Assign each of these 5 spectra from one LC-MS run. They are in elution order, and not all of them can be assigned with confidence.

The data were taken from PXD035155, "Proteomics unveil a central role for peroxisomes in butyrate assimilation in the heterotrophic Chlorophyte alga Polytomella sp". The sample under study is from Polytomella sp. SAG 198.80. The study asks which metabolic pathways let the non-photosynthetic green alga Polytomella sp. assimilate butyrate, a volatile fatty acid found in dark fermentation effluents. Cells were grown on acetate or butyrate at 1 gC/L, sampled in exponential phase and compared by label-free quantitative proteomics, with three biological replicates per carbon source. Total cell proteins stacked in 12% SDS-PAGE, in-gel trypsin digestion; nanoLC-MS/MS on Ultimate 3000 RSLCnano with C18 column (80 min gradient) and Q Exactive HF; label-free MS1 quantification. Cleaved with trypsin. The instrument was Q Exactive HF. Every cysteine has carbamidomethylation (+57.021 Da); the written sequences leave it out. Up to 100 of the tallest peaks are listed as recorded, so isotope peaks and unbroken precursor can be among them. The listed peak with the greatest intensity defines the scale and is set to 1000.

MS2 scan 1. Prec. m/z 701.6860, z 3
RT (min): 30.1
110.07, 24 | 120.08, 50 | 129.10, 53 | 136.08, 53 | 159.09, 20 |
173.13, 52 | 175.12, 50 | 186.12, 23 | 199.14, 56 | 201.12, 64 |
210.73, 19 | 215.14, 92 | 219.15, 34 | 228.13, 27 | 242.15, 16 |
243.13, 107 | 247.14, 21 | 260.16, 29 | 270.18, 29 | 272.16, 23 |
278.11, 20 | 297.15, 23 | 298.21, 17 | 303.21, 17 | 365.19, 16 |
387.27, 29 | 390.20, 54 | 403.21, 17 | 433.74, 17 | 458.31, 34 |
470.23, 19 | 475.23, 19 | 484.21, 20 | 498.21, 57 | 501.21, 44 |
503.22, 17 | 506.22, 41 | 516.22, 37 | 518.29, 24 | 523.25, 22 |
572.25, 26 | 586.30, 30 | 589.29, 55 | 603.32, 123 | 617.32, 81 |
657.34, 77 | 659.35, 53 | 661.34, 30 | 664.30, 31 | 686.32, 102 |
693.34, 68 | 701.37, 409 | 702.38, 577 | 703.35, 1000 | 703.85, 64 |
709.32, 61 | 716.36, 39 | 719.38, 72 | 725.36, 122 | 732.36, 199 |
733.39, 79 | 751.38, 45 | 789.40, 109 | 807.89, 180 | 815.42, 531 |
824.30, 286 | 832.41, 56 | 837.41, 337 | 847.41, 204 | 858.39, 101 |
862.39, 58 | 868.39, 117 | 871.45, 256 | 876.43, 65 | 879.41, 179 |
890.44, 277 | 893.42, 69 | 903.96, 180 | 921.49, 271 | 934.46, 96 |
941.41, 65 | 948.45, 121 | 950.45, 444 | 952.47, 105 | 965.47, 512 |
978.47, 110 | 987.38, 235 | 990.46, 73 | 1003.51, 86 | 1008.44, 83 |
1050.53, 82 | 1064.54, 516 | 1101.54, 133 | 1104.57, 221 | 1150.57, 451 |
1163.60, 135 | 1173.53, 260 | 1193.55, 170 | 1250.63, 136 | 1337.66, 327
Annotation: 120.08 (imm(F)), 129.10 (y1-H2O), 136.08 (imm(Y)), 215.14 (a2), 243.13 (b2), 303.21 (y2), 390.20 (b3), 603.32 (y5), 807.89 (y14^2), 837.41 (y7), 948.45 (y8-NH3), 965.47 (y8), 1064.54 (y9), 1163.60 (y10), 1250.63 (y11), 1337.66 (b12)
Proposed sequence: IEFVYNSSVVQAYGNERK (prob. 0.99)
Mods: none | Theoretical neutral mass: 2102.0433 Da | Backbone bonds with an ion: 11 of 17 | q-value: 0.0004

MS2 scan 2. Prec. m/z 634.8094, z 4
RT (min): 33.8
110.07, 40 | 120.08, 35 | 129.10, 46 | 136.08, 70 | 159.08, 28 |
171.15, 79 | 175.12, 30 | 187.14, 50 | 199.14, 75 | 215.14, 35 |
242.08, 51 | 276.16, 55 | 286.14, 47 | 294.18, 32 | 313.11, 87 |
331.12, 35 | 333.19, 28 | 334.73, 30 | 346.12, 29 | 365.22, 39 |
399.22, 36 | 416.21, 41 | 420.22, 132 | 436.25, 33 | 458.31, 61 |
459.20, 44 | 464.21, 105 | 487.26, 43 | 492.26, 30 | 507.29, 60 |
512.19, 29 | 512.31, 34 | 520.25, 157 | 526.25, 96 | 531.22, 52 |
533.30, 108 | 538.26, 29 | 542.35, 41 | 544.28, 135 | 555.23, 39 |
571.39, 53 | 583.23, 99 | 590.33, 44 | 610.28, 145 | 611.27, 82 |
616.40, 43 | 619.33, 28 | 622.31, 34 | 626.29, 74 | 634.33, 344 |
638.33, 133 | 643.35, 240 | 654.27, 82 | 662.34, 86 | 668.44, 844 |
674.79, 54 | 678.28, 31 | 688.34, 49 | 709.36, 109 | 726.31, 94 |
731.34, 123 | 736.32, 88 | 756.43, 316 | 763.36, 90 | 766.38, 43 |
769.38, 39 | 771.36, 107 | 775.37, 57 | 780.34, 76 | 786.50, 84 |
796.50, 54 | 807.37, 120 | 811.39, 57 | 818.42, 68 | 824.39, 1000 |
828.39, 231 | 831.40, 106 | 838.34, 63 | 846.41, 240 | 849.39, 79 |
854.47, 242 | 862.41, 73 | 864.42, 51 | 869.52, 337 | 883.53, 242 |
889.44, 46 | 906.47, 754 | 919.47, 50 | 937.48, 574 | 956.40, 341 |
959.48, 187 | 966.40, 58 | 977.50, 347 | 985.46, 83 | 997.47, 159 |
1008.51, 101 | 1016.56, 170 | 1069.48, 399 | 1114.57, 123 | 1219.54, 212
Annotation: 110.07 (imm(H)), 120.08 (imm(F)), 175.12 (y1), 333.19 (y3), 420.22 (y4), 512.19 (int DMQH), 520.25 (b5-H2O), 533.30 (y5), 538.26 (b5), 662.34 (y6), 688.34 (b7-H2O), 771.36 (b15-H2O^2), 775.37 (b8-H2O), 807.37 (b16-NH3^2), 828.39 (y15-NH3^2), 846.41 (b9-H2O), 864.42 (b9), 889.44 (y8-NH3), 906.47 (y8), 959.48 (b10-H2O), 977.50 (b10), 1114.57 (y10)
Proposed sequence: EATVHPASALADMQHAPFEISTGR (prob. 0.90)
Mods: none | Theoretical neutral mass: 2535.2176 Da | Backbone bonds with an ion: 10 of 23 | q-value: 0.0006
Likely also present: ADVILLVGTNPR/2 at m/z 634.37, with 286.14 (b3), 399.22 (b4), 487.26 (y4), 512.31 (b5), 544.28 (y5), 643.35 (y6), 869.52 (y8)

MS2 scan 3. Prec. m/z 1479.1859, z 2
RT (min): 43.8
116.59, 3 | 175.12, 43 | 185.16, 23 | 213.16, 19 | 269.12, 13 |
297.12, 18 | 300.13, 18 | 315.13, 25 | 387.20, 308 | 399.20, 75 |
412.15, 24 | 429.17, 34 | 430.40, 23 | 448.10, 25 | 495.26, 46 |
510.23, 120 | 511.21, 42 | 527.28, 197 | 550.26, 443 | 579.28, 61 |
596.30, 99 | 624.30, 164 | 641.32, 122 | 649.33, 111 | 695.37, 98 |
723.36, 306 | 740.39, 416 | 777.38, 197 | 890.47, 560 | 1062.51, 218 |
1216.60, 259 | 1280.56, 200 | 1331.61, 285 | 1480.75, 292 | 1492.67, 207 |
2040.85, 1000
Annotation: 175.12 (y1), 185.16 (a2), 213.16 (b2), 300.13 (int NAN), 387.20 (y3), 399.20 (int NANV), 429.17 (int ENAN), 527.28 (b5), 550.26 (y4), 624.30 (b6-NH3), 641.32 (b6), 649.33 (y5), 723.36 (b7-NH3), 740.39 (b7), 777.38 (y6), 890.47 (y7), 1062.51 (y9)
Proposed sequence: VIENANVIM(+15.99)ATYQDDAMGDIQVYPDR (prob. 0.55); else VIENANVIMATYQDDAM(+15.99)GDIQVYPDR (prob. 0.35)
Too few site-determining ions to place the modification firmly.

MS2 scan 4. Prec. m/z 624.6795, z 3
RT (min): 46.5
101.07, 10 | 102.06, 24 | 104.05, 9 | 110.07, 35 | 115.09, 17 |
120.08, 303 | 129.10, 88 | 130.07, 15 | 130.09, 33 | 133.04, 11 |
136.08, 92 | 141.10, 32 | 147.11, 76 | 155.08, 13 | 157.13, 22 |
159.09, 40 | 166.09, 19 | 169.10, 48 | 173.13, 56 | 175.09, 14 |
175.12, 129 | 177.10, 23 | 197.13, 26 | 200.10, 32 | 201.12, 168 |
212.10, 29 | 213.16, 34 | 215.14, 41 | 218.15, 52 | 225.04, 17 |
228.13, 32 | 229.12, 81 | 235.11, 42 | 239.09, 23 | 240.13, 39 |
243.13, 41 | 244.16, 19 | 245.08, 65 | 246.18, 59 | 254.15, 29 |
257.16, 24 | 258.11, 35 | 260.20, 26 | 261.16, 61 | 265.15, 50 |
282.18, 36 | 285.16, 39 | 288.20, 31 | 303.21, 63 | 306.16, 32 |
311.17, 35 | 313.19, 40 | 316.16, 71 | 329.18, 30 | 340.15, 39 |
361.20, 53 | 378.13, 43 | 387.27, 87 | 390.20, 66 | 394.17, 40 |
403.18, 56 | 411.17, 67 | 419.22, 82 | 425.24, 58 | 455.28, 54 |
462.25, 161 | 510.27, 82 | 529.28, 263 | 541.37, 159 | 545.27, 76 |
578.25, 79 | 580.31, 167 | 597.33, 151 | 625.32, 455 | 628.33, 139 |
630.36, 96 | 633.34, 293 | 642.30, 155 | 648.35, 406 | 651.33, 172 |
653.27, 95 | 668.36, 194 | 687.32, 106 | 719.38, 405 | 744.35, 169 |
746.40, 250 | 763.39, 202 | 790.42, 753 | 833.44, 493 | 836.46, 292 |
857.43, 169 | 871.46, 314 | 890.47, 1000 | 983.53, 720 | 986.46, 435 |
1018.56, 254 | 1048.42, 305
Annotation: 115.09 (a2), 120.08 (imm(F)), 129.10 (y1-H2O), 130.09 (y1-NH3), 147.11 (y1), 200.10 (b3), 240.13 (int APA), 246.18 (y2), 313.19 (b4), 329.18 (int VAAS), 361.20 (y3), 403.18 (int SVTD), 462.25 (y4), 510.27 (y10-NH3^2), 580.31 (b7-NH3), 597.33 (b7), 648.35 (y6), 651.33 (b8-NH3), 668.36 (b8), 719.38 (y7), 790.42 (y8), 836.46 (b10), 983.53 (b11), 1018.56 (y10-H2O)
Proposed sequence: AAGIANVAPAFVAASVTDVK (prob. 0.99)
Mods: none | Theoretical neutral mass: 1871.0153 Da | Backbone bonds with an ion: 13 of 19 | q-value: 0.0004

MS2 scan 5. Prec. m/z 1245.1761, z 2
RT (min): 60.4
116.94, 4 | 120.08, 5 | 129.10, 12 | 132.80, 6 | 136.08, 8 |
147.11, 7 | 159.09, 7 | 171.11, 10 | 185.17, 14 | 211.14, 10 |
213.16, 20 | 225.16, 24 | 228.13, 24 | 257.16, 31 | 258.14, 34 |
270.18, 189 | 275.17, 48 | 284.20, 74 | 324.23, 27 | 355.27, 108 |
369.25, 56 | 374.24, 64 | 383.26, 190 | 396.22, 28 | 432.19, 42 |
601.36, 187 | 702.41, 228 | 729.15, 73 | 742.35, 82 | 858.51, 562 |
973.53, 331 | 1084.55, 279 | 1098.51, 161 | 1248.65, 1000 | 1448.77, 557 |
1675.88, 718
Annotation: 120.08 (imm(F)), 129.10 (a2), 147.11 (y1), 171.11 (int GI), 185.17 (int LV-CO), 213.16 (int LV), 228.13 (int NL), 257.16 (y2-H2O), 258.14 (y2-NH3), 270.18 (b3), 275.17 (y2), 284.20 (int GIL), 355.27 (a4), 374.24 (y3), 383.26 (b4), 601.36 (y5), 702.41 (y6), 858.51 (y8), 973.53 (y9), 1084.55 (y10-NH3), 1248.65 (y11), 1448.77 (y13), 1675.88 (y16)
Proposed sequence: VGILVGSGMGGLTVFQDGVTNLVQK (prob. 0.90)
Mods: none | Theoretical neutral mass: 2488.3359 Da | Backbone bonds with an ion: 12 of 24 | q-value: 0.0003